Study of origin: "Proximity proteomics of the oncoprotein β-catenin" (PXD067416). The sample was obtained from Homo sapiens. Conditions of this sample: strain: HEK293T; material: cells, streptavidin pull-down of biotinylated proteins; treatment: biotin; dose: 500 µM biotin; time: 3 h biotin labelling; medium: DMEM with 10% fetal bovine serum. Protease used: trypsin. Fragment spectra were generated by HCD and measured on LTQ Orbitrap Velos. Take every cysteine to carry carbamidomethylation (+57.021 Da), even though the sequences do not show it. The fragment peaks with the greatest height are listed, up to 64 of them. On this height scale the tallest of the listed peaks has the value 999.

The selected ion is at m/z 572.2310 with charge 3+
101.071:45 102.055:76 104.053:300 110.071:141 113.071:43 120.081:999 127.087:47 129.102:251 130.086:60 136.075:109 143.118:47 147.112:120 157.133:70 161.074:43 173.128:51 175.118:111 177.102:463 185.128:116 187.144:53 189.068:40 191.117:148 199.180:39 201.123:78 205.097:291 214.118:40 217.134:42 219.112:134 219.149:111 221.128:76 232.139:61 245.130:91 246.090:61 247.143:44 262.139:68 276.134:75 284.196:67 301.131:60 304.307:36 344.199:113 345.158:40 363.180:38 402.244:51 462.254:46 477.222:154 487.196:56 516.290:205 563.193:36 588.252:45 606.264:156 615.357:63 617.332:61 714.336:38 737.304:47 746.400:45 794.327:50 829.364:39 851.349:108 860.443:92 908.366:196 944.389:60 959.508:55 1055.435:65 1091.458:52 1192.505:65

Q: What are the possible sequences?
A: MGGMEGPFGGGMENMGR, probability 0.99

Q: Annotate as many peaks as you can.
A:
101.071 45 none
102.055 76 imm. E
104.053 300 imm. M
110.071 141 none
113.071 43 none
120.081 999 imm. F
127.087 47 none
129.102 251 none
130.086 60 none
136.075 109 none
143.118 47 none
147.112 120 none
157.133 70 none
161.074 43 a2
173.128 51 none
175.118 111 y1
177.102 463 none
185.128 116 none
187.144 53 none
189.068 40 b2
191.117 148 none
199.180 39 none
201.123 78 none
205.097 291 none
214.118 40 none
217.134 42 none
219.112 134 none
219.149 111 none
221.128 76 none
232.139 61 y2
245.130 91 none
246.090 61 b3
247.143 44 none
262.139 68 none
276.134 75 none
284.196 67 none
301.131 60 none
304.307 36 none
344.199 113 none
345.158 40 none
363.180 38 y3
402.244 51 none
462.254 46 none
477.222 154 y4
487.196 56 none
516.290 205 none
563.193 36 b6
588.252 45 y5-H2O
606.264 156 y5
615.357 63 none
617.332 61 none
714.336 38 none
737.304 47 y6
746.400 45 none
794.327 50 y7
829.364 39 none
851.349 108 y8
860.443 92 none
908.366 196 y9
944.389 60 none
959.508 55 none
1055.435 65 y10
1091.458 52 none
1192.505 65 none

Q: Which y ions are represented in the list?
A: y1, y2, y3, y4, y5, y6, y7, y8, y9 and y10.

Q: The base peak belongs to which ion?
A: m/z 120.081 corresponds to imm. F, i.e. the immonium ion of phenylalanine.

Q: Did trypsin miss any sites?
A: Zero.